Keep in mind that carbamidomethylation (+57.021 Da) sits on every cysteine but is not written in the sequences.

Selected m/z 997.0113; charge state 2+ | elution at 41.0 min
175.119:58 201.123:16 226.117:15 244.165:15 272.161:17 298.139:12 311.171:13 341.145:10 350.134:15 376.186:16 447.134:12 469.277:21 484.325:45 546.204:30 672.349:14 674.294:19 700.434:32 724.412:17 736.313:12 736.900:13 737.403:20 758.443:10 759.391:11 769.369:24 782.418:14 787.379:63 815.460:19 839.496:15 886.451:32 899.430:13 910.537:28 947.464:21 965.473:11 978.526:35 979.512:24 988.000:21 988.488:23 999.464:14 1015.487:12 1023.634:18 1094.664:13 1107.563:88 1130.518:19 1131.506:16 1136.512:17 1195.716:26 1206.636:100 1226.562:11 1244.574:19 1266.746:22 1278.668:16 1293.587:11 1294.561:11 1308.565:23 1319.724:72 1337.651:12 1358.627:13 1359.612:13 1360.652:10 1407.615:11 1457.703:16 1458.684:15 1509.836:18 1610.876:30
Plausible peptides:
* VSEDDKLVEYDALLLDR, probability 0.99
Calculated monoisotopic mass: 1992.0052 Da; Bonds covered: 9 of 16; Measured neutral mass: 1992.008 Da
Assignments:
| m/z | ion |
|---|---|
| 1206.636 | y10 |
| 1107.563 | y9 |
| 1319.724 | y11 |
| 787.379 | b7 |
| 175.119 | y1 |
| 978.526 | y8 |
| 886.451 | b8 |
| 700.434 | y6 |
| 546.204 | b5 |
| 769.369 | b7-18 |
| 988.488 | parent-17(2+) |
| 947.464 | y16(2+) |
| 988.000 | parent-18(2+) |
| 674.294 | b6 |
| 815.460 | y7 |
| 724.412 | y12(2+) |
| 350.134 | internal YDA |
| 447.134 | internal SEDD |
| 298.139 | b3-18 |
| 1015.487 | b9 |
| 759.391 | a7 |
| 1293.587 | b11 |

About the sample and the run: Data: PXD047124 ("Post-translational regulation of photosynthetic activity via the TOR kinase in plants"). organism=Nicotiana benthamiana. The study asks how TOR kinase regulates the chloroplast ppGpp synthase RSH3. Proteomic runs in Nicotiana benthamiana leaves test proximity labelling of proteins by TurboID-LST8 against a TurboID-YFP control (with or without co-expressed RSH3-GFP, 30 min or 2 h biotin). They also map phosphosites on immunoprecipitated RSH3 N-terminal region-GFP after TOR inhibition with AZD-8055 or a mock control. Experimental condition: material: leaf; treatment: biotin labelling; time: 2 h; extract: streptavidin enrichment of biotinylated proteins. Protease: trypsin. Acquisition details: instrument Q Exactive, fragmentation HCD.